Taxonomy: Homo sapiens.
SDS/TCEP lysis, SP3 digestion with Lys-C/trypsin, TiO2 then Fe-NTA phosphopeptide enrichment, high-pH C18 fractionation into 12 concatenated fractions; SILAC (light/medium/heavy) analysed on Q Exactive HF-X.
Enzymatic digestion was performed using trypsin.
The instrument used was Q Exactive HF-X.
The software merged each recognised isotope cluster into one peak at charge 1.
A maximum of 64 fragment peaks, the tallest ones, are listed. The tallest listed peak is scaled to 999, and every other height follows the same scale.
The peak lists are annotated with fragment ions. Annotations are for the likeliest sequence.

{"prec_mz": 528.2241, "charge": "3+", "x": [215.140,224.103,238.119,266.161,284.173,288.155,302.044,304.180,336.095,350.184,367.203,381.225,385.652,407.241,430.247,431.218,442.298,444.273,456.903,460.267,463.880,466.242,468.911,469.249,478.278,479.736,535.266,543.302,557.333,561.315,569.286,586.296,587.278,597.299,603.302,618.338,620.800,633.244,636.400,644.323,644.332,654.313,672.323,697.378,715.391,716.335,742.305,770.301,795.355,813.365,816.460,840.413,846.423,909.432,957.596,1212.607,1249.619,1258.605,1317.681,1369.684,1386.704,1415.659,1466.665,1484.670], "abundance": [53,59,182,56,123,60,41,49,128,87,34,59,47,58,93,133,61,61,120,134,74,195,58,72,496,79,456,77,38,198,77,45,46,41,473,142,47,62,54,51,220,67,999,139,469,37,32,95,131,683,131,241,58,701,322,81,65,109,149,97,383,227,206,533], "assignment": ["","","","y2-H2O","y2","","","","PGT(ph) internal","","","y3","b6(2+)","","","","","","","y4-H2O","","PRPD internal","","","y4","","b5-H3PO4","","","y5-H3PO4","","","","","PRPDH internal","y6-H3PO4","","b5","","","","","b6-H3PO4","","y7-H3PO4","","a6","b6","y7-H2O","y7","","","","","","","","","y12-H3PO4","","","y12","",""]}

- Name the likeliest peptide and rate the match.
  S(ph)PRPDHPGT(ph)PPHK 99%

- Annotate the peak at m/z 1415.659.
  The peak at m/z 1415.659 belongs to y12, i.e. the last 12 residues (PRPDHPGTPPHK), charge 1+.